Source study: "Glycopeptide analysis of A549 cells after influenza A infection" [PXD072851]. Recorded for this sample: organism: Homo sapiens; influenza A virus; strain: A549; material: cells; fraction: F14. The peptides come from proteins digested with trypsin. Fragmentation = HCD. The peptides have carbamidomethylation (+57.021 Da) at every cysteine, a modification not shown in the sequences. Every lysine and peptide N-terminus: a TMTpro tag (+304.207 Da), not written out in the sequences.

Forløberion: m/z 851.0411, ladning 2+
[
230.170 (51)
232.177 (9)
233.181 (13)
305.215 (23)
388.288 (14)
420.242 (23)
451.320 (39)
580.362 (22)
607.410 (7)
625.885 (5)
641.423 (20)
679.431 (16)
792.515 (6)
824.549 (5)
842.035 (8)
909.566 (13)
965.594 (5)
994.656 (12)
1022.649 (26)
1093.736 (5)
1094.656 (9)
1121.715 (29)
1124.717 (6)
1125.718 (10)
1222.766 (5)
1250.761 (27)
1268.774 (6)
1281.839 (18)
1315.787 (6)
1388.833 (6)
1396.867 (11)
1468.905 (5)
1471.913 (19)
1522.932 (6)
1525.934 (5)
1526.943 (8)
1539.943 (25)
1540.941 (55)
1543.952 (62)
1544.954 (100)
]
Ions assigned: y1 451.320, y2 580.362, y3 679.431, y4 792.515, y6 1281.839, y6^2+ 641.423, b1 420.242, b3 909.566, b4 1022.649, b5 1121.715, b6 1250.761, b6^2+ 625.885, a2 824.549, a4 994.656, a6 1222.766, precursor-H2O^2+ 842.035, tag ion 305.215
Candidates, best first:
1) DKGLVEK: 95%
Modified residues: only the fixed ones
Elemental formula: C58[13C]21H136N12[15N]6O21
Theoretical neutral mass: 1700.0654 Da
Precursor mass error: +1.3 ppm
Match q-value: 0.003
Precursor neutral mass: 1700.068 Da
Order not fixed by the main ion series: K2-G3